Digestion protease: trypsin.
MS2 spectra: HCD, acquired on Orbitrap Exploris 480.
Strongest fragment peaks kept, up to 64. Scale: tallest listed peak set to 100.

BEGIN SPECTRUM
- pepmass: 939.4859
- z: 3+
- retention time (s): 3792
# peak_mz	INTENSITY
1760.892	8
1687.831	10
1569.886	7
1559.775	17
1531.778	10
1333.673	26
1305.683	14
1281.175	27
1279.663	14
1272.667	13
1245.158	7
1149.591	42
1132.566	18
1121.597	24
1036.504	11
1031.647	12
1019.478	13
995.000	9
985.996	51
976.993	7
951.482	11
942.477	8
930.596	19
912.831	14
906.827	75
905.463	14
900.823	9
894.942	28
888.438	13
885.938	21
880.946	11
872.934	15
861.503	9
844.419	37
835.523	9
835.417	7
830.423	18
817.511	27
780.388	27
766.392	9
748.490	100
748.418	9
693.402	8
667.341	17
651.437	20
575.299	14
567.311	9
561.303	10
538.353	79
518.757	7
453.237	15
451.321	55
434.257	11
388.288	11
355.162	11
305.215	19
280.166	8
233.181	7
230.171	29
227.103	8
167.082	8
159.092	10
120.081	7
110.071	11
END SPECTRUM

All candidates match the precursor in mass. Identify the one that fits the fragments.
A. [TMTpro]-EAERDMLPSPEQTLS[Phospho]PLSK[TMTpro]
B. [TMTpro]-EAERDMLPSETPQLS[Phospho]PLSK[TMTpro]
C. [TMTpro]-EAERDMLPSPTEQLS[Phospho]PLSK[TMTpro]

Choice A, [TMTpro]-EAERDMLPSPEQTLS[Phospho]PLSK[TMTpro]. The number of matched b and y ions is 19 for A, 15 for B and 17 for C.

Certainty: confident, 98%
Identified fragments:
227.103 int PE
305.215 whole tag
355.162 int PEQ
434.257 b1
451.321 y1
453.237 b5++
518.757 b6++
538.353 y2
575.299 b7++
651.437 y3
667.341 b9++
693.402 y10-H3PO4++
748.490 y4
780.388 b11++
817.511 y5-H3PO4
835.417 b12-H2O++
844.419 b12++
885.938 b13-H2O++
888.438 b5-NH3
894.942 b13++
905.463 b5
906.827 parent-H3PO4+++
930.596 y6-H3PO4
942.477 b14-H2O++
951.482 b14++
985.996 b15-H3PO4++
1019.478 b6-NH3
1031.647 y7-H3PO4
1036.504 b6
1121.597 a7
1132.566 b7-NH3
1149.591 b7
1305.683 a9
1333.673 b9
1531.778 a11
1559.775 b11
1569.886 y12-H3PO4
1687.831 b12